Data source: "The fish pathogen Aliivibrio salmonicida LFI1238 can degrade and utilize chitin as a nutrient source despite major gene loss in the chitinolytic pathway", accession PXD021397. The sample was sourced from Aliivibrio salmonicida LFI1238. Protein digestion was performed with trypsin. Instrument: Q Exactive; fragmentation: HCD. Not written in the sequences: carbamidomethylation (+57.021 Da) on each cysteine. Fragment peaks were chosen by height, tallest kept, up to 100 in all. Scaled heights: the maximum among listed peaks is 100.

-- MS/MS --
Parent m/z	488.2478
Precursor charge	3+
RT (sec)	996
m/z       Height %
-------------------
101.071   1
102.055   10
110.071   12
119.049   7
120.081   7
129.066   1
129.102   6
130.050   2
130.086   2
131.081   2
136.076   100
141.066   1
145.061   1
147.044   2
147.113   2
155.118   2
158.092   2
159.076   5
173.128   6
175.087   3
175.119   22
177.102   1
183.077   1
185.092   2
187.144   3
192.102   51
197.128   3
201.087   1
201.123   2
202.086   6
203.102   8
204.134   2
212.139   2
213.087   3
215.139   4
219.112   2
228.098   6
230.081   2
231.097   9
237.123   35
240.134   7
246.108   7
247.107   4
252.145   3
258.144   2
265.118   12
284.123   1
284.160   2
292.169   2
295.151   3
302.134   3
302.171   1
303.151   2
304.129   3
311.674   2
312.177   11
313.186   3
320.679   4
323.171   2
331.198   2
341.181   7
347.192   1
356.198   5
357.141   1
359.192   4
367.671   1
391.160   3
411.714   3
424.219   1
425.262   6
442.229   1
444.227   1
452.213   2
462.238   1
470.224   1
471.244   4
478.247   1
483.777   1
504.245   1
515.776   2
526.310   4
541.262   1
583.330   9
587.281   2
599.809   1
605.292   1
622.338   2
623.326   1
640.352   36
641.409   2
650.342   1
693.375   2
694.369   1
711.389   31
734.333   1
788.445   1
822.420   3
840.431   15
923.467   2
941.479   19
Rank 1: YTGSITEAGGTIHR (0.99)
Precursor error: +0.2 ppm; Bond coverage: 10 of 13; Protein: Small ribosomal subunit protein bS6 (rpsF, B6EMP6); Protein positions: 25-38; Taxon: Aliivibrio salmonicida; Measured neutral mass: 1461.722 Da
Peaks accounted for:
m/z 101.071: int(AG-CO)
m/z 102.055: E immonium
m/z 110.071: H immonium
m/z 129.066: int(AG)
m/z 131.081: int(TG-CO)
m/z 136.076: Y immonium
m/z 141.066: int(TG-H2O)
m/z 145.061: int(GS)
m/z 158.092: y1-NH3+
m/z 159.076: int(TG)
m/z 173.128: int(SI-CO)
m/z 175.119: y1+
m/z 183.077: int(EA-H2O)
m/z 187.144: int(IT-CO)
m/z 197.128: int(IT-H2O)
m/z 201.087: int(EA)
m/z 201.123: int(SI)
m/z 203.102: int(TE-CO)
m/z 213.087: int(TE-H2O)
m/z 215.139: int(IT)
m/z 228.098: int(TGS-H2O)
m/z 231.097: int(TE)
m/z 237.123: a2+
m/z 240.134: int(GSI-H2O)
m/z 246.108: int(TGS)
m/z 247.107: b2-H2O+
m/z 258.144: int(GSI)
m/z 265.118: b2+
m/z 284.123: int(TEA-H2O)
m/z 284.160: int(SIT-H2O)
m/z 292.169: y5++
m/z 295.151: y2-NH3+
m/z 302.134: int(TEA)
m/z 302.171: int(SIT)
m/z 304.129: b3-H2O+
m/z 311.674: y6-H2O++
m/z 312.177: y2+
m/z 320.679: y6++
m/z 347.192: y7-H2O++
m/z 356.198: y7++
m/z 359.192: int(TGSI)
m/z 391.160: b4-H2O+
m/z 411.714: y8-H2O++
m/z 425.262: y3+
m/z 462.238: y9-H2O++
m/z 471.244: y9++
m/z 504.245: b5-H2O+
m/z 526.310: y4+
m/z 583.330: y5+
m/z 599.809: y12++
m/z 605.292: b6-H2O+
m/z 622.338: y6-H2O+
m/z 623.326: y6-NH3+
m/z 640.352: y6+
m/z 693.375: y7-H2O+
m/z 694.369: y7-NH3+
m/z 711.389: y7+
m/z 734.333: b7-H2O+
m/z 822.420: y8-H2O+
m/z 840.431: y8+
m/z 923.467: y9-H2O+
m/z 941.479: y9+